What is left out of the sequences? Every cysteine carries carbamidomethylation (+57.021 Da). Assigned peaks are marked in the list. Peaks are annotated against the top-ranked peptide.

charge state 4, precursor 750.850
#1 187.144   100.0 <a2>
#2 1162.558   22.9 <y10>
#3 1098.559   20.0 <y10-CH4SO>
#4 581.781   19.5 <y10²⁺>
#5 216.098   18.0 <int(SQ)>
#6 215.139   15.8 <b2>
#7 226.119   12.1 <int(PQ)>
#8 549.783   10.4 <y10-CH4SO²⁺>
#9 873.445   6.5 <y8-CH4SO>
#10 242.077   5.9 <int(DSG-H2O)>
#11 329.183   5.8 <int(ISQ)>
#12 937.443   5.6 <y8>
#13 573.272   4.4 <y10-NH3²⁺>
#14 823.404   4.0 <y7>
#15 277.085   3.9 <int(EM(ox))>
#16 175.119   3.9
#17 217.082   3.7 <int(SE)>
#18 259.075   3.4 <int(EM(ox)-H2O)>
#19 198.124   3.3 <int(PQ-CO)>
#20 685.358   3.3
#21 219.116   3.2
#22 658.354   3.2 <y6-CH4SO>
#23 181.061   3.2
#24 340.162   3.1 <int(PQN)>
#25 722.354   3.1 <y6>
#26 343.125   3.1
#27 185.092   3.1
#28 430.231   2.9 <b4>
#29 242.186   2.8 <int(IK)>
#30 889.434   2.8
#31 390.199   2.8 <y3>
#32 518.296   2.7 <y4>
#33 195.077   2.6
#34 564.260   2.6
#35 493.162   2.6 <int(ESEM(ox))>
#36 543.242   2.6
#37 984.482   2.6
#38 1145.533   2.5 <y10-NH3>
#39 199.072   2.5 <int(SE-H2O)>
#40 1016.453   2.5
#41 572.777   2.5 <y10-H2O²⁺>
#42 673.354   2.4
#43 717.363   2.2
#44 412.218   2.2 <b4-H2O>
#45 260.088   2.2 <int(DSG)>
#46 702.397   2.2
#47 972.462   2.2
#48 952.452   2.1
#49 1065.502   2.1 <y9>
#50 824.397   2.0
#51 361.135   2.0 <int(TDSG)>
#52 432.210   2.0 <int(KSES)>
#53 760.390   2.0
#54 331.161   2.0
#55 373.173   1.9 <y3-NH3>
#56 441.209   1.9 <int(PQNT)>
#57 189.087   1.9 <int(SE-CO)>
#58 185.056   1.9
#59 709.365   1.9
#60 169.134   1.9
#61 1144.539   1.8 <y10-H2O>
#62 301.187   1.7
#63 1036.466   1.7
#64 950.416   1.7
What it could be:
1. TISQIKSESEM(ox)ETDSGVPQNTGM(ox)KNEK	0.90
Monoisotopic mass: 2999.3700 Da; Backbone bonds with an ion: 9 of 26; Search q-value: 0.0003; Source protein: La-related protein 7 (LARP7, Q4G0J3); Organism: Homo sapiens; Observed mass: 2999.371 Da; Order not fixed by the main ion series: T1-I2, S3-Q4, I5-V17, G22-M23, N25-K27

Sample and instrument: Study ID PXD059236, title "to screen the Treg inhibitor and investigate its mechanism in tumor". Derived from Homo sapiens. Conditions of this sample: strain: HEK293T expressing RUNX1-Clu-Myc; genotype: overexpression of RUNX1-Clu-Myc; treatment: MG132 then Lanatoside C; dose: MG132 5 µM; time: MG132 1 h, then Lanatoside C 6 h. The proteins were cleaved with trypsin. Instrument: Orbitrap Fusion Lumos; fragmentation: HCD.